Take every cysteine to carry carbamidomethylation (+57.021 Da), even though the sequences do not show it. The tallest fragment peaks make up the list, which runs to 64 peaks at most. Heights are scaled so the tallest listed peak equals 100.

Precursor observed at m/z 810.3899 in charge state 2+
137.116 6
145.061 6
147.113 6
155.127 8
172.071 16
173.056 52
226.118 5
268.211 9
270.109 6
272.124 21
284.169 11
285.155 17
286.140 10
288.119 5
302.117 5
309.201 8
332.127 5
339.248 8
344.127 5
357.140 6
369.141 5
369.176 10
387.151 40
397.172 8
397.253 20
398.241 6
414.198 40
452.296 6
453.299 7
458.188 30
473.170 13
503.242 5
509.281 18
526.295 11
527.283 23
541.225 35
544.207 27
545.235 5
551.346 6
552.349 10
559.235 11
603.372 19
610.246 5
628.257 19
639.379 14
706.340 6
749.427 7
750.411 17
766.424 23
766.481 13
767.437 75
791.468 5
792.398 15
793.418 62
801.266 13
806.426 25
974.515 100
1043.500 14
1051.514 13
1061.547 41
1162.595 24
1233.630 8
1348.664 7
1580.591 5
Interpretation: (+43.01)-EVDATSPAPSTSSTVK, confident
Modified residues: carbamylation on the N-terminus
Intensity explained: 42%
Bond coverage: 8 of 15
Protein: Gamma-interferon-inducible protein 16 (IFI16, Q16666)
Protein positions: 101-116
Organism: Homo sapiens
Order not fixed by the main ion series: P7-A8, P9-V15
Assignments: 974.515 y10, 173.056 b1, 1061.547 y11, 387.151 b3, 541.225 b5-H2O, 458.188 b4, 806.426 y8, 1162.595 y12, 272.124 b2, 628.257 b6-H2O, 559.235 b5, 286.140 internal VDA, 1233.630 y13, 1348.664 y14, 147.113 y1, 270.109 internal DAT-H2O, 145.061 a1, 288.119 internal DAT, 369.141 b3-H2O

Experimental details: Species: Homo sapiens. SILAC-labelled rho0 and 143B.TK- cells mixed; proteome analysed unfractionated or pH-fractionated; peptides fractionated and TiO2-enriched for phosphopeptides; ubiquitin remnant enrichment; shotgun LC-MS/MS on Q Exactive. Sample details: material: cells; strain: 143B.TK- and its rho0 derivative (mixed); method: SILAC labelling, Q Exactive; silac mix: rho0 cells versus parental 143B.TK- cells. Digested with trypsin. Fragmentation type: HCD.